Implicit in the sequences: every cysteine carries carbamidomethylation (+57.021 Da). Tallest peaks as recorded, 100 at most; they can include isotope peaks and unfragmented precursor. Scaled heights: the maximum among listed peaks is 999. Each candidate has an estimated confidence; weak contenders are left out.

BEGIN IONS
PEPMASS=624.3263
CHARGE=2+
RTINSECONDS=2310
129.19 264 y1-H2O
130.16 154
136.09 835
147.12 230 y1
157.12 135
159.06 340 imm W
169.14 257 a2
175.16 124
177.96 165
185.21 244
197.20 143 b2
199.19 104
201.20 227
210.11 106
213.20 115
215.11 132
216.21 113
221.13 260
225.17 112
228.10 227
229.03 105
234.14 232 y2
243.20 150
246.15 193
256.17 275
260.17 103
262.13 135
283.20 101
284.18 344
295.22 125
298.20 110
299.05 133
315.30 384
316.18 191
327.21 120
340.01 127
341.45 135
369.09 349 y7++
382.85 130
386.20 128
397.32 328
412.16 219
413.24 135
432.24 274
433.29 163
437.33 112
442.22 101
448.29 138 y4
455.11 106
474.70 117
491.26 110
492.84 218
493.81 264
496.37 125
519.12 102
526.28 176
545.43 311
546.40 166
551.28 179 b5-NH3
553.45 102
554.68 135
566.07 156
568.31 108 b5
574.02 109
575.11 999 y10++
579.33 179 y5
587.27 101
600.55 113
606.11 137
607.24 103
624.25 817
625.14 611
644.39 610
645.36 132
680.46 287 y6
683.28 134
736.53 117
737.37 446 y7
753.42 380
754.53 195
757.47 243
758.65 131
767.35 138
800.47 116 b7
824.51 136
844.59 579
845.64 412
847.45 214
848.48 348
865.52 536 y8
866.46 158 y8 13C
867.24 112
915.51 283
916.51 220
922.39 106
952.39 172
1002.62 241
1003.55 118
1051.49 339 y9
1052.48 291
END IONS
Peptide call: VPWQGTMTLSK [near certain]
Modified residues: none | Precursor error: +0.0 ppm | Backbone bonds with an ion: 9 of 10 | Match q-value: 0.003 | Source protein: Cystatin-C (CST3, P01034) | Location: 130-140 | Organism: Homo sapiens | Precursor neutral mass: 1246.638 Da

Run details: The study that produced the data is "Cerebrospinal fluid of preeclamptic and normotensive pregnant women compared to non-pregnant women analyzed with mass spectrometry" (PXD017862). Species sampled: Homo sapiens. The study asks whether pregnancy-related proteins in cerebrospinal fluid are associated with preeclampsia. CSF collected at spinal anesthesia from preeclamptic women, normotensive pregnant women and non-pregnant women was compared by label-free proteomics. CSF (1 mL) taken before anesthetic administration, centrifuged within one hour, stored at -80 °C; label-free LC-MS/MS on an Orbitrap Fusion Lumos. Sample details: material: cerebrospinal fluid; clinical group: non-pregnant. Digestion was done with trypsin. How were the spectra acquired? On Orbitrap Fusion Lumos, using HCD. MS2 resolution: low (0.5 m/z tolerance).